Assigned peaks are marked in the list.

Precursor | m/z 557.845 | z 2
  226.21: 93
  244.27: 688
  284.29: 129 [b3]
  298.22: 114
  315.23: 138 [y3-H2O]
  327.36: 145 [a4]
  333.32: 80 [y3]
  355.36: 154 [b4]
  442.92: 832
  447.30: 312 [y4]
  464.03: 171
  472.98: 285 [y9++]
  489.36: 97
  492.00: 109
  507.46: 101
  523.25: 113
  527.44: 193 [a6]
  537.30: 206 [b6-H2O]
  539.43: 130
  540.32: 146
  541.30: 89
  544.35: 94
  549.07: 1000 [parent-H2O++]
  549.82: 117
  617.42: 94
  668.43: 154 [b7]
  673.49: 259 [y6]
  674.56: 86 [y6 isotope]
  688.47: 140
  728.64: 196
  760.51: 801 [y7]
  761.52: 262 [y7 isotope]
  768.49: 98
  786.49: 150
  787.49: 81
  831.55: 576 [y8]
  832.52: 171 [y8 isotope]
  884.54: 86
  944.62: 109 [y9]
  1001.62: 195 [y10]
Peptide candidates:
- IGLASLLNSVK (99%)
Chemical formula: C50H91N13O15; Calculated monoisotopic mass: 1113.6758 Da; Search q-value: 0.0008; Order taken from the database: S9-K11

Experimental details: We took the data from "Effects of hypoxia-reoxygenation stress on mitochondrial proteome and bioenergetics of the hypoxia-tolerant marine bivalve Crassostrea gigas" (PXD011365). The sample comes from Magallana gigas. Recorded for this sample: material: gill mitochondria; extract: phosphoprotein-enriched mitochondrial proteins. The enzyme used for digestion was trypsin. Expect fragment mass errors of up to 0.5 m/z.